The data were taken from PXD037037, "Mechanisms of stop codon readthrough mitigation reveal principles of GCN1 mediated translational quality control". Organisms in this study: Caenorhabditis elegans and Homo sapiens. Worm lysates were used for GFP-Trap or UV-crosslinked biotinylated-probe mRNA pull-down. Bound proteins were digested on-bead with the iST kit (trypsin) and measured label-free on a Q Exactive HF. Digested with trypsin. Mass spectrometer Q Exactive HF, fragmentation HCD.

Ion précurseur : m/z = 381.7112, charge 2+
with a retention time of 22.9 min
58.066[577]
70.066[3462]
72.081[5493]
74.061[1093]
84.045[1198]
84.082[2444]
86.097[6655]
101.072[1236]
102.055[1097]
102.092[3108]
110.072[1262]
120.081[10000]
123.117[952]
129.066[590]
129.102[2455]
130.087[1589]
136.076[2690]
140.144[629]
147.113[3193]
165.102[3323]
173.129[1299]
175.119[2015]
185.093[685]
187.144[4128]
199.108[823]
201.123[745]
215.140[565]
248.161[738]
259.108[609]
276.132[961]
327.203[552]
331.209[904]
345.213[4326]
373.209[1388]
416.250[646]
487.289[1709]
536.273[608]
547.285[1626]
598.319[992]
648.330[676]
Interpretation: FQAAPTK
Reliability: almost certain, 99%
Modified residues: none | Formula: C35H55N9O10 | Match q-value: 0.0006 | Protein: Tripeptidyl-peptidase 2 (tpp-2, Q09541) | Protein positions: 829-835 | Organism: Caenorhabditis elegans
Peak labels:
70.07: imm(P)
74.06: imm(T)
84.05: imm(Q-NH3)
84.08: imm(K-NH3)
101.07: imm(Q)
120.08: imm(F)
129.10: y1-H2O+
130.09: y1-NH3+
147.11: y1+
248.16: y2+
259.11: b2-NH3+
276.13: b2+
327.20: y3-H2O+
345.21: y3+
416.25: y4+
487.29: y5+
598.32: y6-NH3+